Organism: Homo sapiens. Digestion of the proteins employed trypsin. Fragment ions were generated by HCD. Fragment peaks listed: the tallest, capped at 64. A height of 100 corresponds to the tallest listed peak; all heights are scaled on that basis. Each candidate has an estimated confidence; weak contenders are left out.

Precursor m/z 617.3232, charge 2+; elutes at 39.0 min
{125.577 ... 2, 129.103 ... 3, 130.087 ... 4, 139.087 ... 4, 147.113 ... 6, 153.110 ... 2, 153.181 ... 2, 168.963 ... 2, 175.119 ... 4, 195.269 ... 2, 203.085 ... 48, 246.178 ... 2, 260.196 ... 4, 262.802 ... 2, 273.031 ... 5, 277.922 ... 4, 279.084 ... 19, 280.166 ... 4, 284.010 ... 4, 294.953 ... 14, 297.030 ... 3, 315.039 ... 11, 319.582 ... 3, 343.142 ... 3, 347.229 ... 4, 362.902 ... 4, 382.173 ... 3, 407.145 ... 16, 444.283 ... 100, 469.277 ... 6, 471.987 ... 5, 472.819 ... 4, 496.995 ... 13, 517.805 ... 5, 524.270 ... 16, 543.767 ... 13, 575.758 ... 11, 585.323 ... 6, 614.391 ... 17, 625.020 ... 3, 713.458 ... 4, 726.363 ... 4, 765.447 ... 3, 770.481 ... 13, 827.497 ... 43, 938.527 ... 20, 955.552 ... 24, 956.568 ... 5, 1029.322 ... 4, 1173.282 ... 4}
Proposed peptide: M(ox)MQGGVGIPSIK - toss-up, 50% / MM(ox)QGGVGIPSIK - toss-up, 50%
Localization is not certain.
Precursor neutral mass: 1232.632 Da
Fragment annotation under the best match: 129.103 y1-H2O, 130.087 y1-NH3, 147.113 y1, 260.196 y2, 279.084 b2, 343.142 b3-CH4SO, 347.229 y3, 407.145 b3, 444.283 y4, 469.277 y10-H2O^2+, 585.323 precursor-CH4SO^2+, 614.391 y6, 713.458 y7, 726.363 b8-CH4SO, 770.481 y8, 827.497 y9, 938.527 y10-NH3, 955.552 y10